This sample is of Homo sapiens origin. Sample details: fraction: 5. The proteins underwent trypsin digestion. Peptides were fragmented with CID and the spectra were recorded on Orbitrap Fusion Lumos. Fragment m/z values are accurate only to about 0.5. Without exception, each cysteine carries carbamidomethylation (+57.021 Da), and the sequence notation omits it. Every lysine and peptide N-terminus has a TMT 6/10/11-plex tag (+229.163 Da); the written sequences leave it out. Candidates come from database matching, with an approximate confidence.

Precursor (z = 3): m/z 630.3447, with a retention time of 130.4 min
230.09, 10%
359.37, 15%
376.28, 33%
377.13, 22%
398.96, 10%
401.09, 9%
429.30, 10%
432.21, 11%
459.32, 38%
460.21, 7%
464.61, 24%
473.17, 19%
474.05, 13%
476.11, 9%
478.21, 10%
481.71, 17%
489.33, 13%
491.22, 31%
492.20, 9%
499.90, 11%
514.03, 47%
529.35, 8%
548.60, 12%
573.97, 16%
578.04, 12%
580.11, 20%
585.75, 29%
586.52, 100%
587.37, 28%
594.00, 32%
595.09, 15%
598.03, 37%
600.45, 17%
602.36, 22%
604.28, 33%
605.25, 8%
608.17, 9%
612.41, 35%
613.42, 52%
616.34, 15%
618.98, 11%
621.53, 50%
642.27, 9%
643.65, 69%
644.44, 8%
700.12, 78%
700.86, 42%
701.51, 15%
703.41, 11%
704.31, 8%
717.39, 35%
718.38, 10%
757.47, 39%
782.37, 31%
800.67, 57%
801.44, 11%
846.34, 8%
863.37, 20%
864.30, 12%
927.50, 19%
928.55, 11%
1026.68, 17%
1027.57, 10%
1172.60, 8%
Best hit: LCITPLVCVLNSDR (99%)
Modified residues: only the fixed ones
Chemical formula: C78[13C]4H142N21[15N]O24S2
Mass error: +0.5 ppm
Backbone bonds with an ion: 9 of 13
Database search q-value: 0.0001
Protein match: Schlafen family member 5 (SLFN5, Q08AF3)
Protein positions: 488-501
Observed mass: 1888.012 Da
Order not shown by the fragments: L1-I3, P5-L6, D13-R14
Fragment ions: y3 377.13 | y7(2+) 432.21 | y8(2+) 481.71 | y4 491.22 | y4 iso1 492.20 | b7(2+) 514.03 | y9-H2O(2+) 529.35 | b8(2+) 594.00 | y5 604.28 | y5 iso1 605.25 | b3 616.34 | b9(2+) 643.65 | b10(2+) 700.12 | y6 703.41 | b4 717.39 | b4 iso1 718.38 | b12(2+) 800.67 | y7-NH3 846.34 | y7 863.37 | y7 iso1 864.30 | b6 927.50 | b6 iso1 928.55 | b7 1026.68 | b7 iso1 1027.57 | y10 1172.60